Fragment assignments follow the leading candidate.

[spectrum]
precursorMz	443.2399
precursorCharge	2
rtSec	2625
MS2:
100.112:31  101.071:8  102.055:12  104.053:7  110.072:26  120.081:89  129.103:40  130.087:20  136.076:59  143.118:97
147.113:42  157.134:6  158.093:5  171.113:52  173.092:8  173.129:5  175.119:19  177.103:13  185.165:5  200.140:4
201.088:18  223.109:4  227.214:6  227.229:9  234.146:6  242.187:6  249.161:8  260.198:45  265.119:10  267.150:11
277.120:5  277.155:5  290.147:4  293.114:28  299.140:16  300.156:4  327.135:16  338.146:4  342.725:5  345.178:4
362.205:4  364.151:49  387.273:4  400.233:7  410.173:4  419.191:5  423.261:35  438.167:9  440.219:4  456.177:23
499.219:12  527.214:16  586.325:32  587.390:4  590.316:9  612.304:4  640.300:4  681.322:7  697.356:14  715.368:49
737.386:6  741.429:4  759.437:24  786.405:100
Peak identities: 147.113 [y1 +K], 260.198 [y2 +L], 423.261 [y3 +Y], 586.325 [y4 +Y], 715.368 [y5 +E], 786.405 [y6 +A], 171.113 [b2 +VA], 300.156 [b3 +E], 129.103 [y1-H2O], 130.087 [y1-NH3], 242.187 [y2-H2O], 697.356 [y5-H2O], 143.118 [a2], 173.092 [AE-CO internal], 201.088 [AE internal], 249.161 [YL-CO internal], 265.119 [EY-CO internal], 277.155 [YL internal], 293.114 [EY internal], 299.140 [YY-CO internal], 327.135 [YY internal], 364.151 [AEY internal], 438.167 [EYY-H2O internal], 440.219 [YYL internal], 456.177 [EYY internal], 527.214 [AEYY internal], 102.055 [immonium E], 136.076 [immonium Y]
Likeliest peptide: VAEYYLK
Estimated confidence: 99%
Elemental formula: C43H64N8O12
Cleavages seen: 6 of 6
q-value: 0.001
Protein: Folate receptor precursor (folr, A5PLB2)

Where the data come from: The sample originates from Danio rerio. The digesting enzyme was trypsin. MS2 fragmentation method: HCD.